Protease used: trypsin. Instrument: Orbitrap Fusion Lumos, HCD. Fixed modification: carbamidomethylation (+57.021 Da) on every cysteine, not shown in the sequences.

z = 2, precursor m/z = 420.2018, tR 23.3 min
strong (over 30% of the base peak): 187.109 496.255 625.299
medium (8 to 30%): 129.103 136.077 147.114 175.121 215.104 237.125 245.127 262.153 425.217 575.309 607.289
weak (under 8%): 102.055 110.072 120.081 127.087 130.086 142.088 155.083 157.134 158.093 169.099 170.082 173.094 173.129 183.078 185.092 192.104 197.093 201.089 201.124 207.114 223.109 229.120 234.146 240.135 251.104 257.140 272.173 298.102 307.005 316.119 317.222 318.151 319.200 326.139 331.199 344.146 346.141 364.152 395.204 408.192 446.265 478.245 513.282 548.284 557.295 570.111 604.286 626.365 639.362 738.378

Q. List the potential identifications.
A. {"DVEAYSR": 0.99}

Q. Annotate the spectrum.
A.
| m/z | ion |
|---|---|
| 175.12 | y(1) |
| 262.15 | y(2) |
| 425.22 | y(3) |
| 496.26 | y(4) |
| 625.30 | y(5) |
| 215.10 | b(2) |
| 344.15 | b(3) |
| 158.09 | y(1)-NH3 |
| 245.13 | y(2)-NH3 |
| 408.19 | y(3)-NH3 |
| 478.25 | y(4)-H2O |
| 607.29 | y(5)-H2O |
| 197.09 | b(2)-H2O |
| 326.14 | b(3)-H2O |
| 187.11 | a(2) |
| 173.09 | internal-EA-CO |
| 183.08 | internal-EA-H2O |
| 201.09 | internal-EA |
| 201.12 | internal-VE-CO |
| 223.11 | internal-YS-CO |
| 229.12 | internal-VE |
| 251.10 | internal-YS |
| 346.14 | internal-EAY-H2O |
| 364.15 | internal-EAY |
| 102.06 | immonium E |
| 136.08 | immonium Y |